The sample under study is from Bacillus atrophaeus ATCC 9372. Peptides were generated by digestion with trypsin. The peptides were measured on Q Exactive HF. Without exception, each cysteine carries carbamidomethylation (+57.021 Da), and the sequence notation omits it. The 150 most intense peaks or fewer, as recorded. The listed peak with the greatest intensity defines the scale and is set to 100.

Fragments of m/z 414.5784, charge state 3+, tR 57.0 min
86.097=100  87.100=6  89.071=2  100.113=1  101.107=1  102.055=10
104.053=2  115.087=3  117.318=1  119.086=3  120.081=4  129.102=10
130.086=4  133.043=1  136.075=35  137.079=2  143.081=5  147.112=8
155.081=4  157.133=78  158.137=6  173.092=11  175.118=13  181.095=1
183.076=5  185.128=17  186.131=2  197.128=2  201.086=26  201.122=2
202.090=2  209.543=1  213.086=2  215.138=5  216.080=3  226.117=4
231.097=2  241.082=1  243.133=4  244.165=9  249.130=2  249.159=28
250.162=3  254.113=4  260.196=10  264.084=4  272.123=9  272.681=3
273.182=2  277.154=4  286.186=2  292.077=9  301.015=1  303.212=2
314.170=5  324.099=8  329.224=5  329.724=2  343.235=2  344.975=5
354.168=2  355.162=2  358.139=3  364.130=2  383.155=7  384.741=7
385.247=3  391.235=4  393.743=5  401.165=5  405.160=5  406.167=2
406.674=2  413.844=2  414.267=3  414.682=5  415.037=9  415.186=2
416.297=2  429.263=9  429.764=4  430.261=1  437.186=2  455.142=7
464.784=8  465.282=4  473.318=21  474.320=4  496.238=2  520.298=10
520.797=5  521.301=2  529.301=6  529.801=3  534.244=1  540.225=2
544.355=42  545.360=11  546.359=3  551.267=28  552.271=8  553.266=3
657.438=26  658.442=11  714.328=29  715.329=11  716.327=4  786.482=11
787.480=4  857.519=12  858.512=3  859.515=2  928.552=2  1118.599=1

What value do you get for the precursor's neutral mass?
M = (m/z − 1.00728) × 3 = 1240.713 Da.

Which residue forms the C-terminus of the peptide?
R (arginine).

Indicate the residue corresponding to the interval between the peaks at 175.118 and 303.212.
The gap is 128.094, which matches lysine (K), residue mass 128.095.

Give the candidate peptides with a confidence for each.
1. AIEAAEIAGIKR: 0.99

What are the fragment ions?
imm. L/I 86.097; imm. L/I 13C 87.100; imm. K 101.107; imm. E 102.055; internal-AA-28 115.087; internal-AA 143.081; a2 157.133; a2 13C 158.137; internal-EA-28 173.092; y1 175.118; internal-EA-18 183.076; b2 185.128; b2 13C 186.131; internal-EA 201.086; internal-EA 13C 202.090; internal-IE-28 215.138; internal-IE 243.133; internal-EAA-18 254.113; internal-EAA 272.123; y5^2 272.681; y5^2 13C 273.182; y2-17 286.186; y2 303.212; b3 314.170; y6^2 329.224; y6^2 13C 329.724; y7-18^2 384.741; y7^2 393.743; internal-EAAE 401.165; y3 416.297; y8^2 429.263; y8^2 13C 429.764; y9^2 464.784; y9^2 13C 465.282; y4 473.318; y4 13C 474.320; y10-18^2 520.298; y10-18^2 13C 520.797; y10-18^2 13C2 521.301; y10^2 529.301; y10^2 13C 529.801; y5 544.355; y5 13C 545.360; y5 13C2 546.359; y6 657.438; y6 13C 658.442; y7 786.482; y7 13C 787.480; y8 857.519; y9 928.552

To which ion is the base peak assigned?
Ion: imm. L/I. m/z: 86.097. Corresponds to the immonium ion of leucine or isoleucine.